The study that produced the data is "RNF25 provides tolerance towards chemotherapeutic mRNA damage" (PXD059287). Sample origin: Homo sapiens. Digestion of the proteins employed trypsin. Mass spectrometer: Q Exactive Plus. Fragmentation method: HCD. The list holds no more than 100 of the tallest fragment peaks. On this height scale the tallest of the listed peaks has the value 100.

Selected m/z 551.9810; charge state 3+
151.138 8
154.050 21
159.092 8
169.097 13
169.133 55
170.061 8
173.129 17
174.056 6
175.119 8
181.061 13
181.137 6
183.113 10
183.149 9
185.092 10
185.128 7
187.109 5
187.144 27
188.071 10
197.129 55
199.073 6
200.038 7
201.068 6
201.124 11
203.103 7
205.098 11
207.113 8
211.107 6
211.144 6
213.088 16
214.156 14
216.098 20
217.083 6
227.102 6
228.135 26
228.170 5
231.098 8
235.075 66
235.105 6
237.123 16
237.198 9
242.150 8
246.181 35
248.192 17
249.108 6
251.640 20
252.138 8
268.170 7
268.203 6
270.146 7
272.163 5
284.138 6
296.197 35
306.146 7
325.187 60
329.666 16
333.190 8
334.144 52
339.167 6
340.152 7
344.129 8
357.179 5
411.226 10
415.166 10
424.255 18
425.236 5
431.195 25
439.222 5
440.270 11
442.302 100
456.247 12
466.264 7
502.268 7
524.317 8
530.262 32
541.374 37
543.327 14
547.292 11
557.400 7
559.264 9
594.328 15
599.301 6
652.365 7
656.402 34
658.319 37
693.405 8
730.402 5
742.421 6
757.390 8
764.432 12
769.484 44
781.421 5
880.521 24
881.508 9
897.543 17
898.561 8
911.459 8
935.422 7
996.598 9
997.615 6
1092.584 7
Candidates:
  SM(+15.99)VPVQVQLDVPVVK (99%)
PTMs: oxidation on M2; Monoisotopic mass: 1652.9171 Da; Error: +2.4 ppm; Matched intensity: 49%; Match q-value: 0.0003; From protein: Regulator of chromosome condensation (RCC1, P18754); Position in protein: 162-176; Species: Homo sapiens; Observed mass: 1652.921 Da
Peak labels:
246.181,y2
173.129,y3++
442.302,y4
541.374,y5
656.402,y6
769.484,y7
897.543,y8
996.598,y9
235.075,b2
334.144,b3
431.195,b4
530.262,b5
658.319,b6
757.390,b7
228.170,y2-H2O
880.521,y8-NH3
440.270,y8-H2O++
270.146,b3-CH4SO
466.264,b5-CH4SO
594.328,b6-CH4SO
306.146,a3
502.268,a5
296.197,internal-VPV
325.187,internal-PVQ
357.179,internal-QLD
411.226,internal-DVPV
424.255,internal-VPVQ
456.247,internal-VQLD